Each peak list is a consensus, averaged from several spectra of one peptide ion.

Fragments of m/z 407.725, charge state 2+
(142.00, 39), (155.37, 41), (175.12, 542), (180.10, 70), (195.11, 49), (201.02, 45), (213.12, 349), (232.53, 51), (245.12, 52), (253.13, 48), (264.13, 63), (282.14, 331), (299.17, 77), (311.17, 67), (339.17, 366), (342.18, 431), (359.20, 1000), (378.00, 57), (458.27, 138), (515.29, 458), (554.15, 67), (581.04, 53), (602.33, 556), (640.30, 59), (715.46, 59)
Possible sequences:
1) L(fo)ASGVPSR	firm
PTMs: formylation on L1
Theoretical neutral mass: 813.4345 Da
Share of listed intensity explained: 84%
Bond coverage: 5 of 7
Fragment ions:
175.12,y1 +R
359.20,y3 +PS
458.27,y4 +V
515.29,y5 +G
602.33,y6 +S
213.12,b2 +L(fo)A
245.12,y2-NH3
342.18,y3-NH3
195.11,b2-H2O
282.14,b3-H2O
339.17,b4-H2O

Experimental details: Method used for fragmentation: HCD.